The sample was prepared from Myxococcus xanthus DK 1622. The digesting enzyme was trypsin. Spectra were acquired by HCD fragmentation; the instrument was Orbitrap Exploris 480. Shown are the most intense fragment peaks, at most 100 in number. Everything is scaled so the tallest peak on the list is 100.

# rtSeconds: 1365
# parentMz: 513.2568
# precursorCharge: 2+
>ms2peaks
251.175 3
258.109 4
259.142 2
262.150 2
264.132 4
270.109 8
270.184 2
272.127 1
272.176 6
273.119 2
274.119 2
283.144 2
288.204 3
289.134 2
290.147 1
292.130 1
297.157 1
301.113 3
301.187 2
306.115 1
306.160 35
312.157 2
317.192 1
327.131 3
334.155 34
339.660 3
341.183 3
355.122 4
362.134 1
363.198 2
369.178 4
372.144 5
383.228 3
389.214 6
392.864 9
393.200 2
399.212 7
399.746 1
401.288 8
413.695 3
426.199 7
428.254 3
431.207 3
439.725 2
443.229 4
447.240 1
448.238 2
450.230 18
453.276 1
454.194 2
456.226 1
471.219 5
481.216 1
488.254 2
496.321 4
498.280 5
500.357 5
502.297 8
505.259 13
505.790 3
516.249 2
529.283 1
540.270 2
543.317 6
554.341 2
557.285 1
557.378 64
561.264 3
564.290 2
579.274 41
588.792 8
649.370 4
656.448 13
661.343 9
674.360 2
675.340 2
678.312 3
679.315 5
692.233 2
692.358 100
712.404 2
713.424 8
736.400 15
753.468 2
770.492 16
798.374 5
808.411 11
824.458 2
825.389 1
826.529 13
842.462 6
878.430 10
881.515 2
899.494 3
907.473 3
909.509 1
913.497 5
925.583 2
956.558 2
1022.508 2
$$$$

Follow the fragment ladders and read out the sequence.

The uncharged mass of the precursor at m/z 513.2568 (2+) is 1024.499 Da.

Start at 19.018 (water plus a proton) and follow the y series from the C-terminus:
y 363.198: +344.180 = a gap of unknown composition
y 450.230: +87.032 = S
y 579.274: +129.044 = E
y 692.358: +113.084 = L/I
y 878.430: +186.072 = W
Last y -> MH+ (whole peptide): 147.08 = F

b-ion series, N-terminus onward, starting at 1.007 (a proton):
b2 334.155: +333.148 = a gap that may be F + W (this step gives no order)
b3 447.240: +113.085 = L/I

These singly charged ions give only part of the sequence: FWLES<344.180>. L is written for L/I.

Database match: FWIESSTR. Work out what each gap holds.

The gap of 344.180 is STR, calculated 344.181.
Its calculated mass is 1024.498 Da, and the precursor gives 1024.499.

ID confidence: high, 99%
Annotated peaks: {"363.198": "y3", "450.230": "y4", "579.274": "y5", "692.358": "y6", "878.430": "y7", "439.725": "y7²⁺", "334.155": "b2", "447.240": "b3", "259.142": "y2-NH3", "561.264": "y5-H2O", "431.207": "y7-NH3²⁺", "306.160": "a2", "516.249": "int. WIES"}
Probable co-eluting peptide: EAYPGDVFYVHSR, charge 3, m/z 513.91; its peaks: y2 262.150, y3 399.212, y4 498.280, y5 661.343, y6 808.411, y8 1022.508